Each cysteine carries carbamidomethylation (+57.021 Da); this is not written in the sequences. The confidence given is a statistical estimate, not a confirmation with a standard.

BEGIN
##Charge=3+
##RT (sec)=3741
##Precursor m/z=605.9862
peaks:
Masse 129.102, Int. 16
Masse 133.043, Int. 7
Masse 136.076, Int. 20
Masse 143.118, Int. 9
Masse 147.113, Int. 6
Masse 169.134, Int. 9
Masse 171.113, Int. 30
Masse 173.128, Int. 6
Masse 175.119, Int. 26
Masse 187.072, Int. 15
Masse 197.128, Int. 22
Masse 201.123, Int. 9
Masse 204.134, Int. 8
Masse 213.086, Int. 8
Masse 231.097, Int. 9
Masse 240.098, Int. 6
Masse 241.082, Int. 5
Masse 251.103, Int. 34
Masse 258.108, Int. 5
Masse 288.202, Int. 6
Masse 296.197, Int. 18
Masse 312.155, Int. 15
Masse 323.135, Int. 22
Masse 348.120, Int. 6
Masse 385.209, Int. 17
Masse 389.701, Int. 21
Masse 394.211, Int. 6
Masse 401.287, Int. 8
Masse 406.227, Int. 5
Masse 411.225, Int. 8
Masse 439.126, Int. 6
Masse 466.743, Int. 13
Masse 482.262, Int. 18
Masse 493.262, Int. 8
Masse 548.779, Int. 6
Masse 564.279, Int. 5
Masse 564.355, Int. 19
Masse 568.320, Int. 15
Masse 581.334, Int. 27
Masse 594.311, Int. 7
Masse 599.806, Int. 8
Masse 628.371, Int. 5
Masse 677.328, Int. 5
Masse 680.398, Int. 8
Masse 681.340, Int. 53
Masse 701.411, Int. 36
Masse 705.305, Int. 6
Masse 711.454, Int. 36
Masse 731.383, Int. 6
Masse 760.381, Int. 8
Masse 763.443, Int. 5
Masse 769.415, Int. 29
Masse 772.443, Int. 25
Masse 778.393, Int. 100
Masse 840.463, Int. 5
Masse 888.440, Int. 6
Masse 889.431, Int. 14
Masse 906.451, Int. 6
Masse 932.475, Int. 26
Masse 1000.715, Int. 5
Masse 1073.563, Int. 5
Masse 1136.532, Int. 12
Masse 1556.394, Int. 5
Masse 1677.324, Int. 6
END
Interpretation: VAVDPVVTEQPSTSSATK - firm, 99%
Molecular formula: C77H130N20O30
Monoisotopic mass: 1814.9262 Da
Precursor error: +5.8 ppm
Explained intensity: 45%
Cleavages seen: 12 of 17
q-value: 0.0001
Species: Mus musculus
Neutral mass: 1814.937 Da
What each peak is:
129.102	y1-H2O
143.118	a2
147.113	y1
171.113	b2
296.197	int(PVV)
312.155	int(VDP)
385.209	b4
389.701	y8^2+
406.227	y4
411.225	int(VDPV)
482.262	b5
493.262	y5
581.334	b6
594.311	y6
680.398	b7
681.340	y7
760.381	y8-H2O
763.443	b8-H2O
778.393	y8
888.440	y9-H2O
889.431	y9-NH3
906.451	y9
1136.532	y11

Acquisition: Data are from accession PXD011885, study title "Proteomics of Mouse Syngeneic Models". The sample is from Mus musculus. Experimental condition: strain: 4T1; tumor type: breast cancer; extract: membrane-enriched fraction. Enzyme used for proteolysis: trypsin. Note that the data were acquired on Q Exactive with HCD fragmentation.